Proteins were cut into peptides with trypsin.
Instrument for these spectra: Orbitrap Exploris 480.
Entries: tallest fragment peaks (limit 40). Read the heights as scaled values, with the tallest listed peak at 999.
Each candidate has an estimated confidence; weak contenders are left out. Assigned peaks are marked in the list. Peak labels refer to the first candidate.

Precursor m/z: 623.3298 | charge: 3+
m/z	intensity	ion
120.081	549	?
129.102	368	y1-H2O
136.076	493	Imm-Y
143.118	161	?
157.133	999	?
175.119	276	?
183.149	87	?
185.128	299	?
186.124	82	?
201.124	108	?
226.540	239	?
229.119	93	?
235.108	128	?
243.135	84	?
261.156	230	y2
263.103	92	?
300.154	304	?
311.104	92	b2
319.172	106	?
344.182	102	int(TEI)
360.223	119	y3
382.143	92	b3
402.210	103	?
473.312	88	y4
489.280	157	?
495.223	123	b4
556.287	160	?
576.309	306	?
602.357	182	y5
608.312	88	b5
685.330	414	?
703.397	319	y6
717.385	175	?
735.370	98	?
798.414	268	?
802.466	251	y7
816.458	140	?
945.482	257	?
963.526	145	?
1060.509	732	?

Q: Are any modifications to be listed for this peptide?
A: Yes, as follows: oxidation on M2.

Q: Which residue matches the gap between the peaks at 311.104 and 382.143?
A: For a gap of 71.039, the match is alanine (A), with residue mass 71.037.

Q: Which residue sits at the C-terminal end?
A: Lysine (K).

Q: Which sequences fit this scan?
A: YM[Oxidation]AILEDTLVTEIVNK
ID confidence: 99%
Alternatives: none found

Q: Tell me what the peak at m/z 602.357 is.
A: The identity of the m/z 602.357 peak is y5: the last 5 residues (EIVNK), charge 1+.

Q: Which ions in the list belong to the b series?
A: b2, b3, b4 and b5.

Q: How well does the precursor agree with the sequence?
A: We calculate m/z 623.3289, so the error is +1.4 ppm.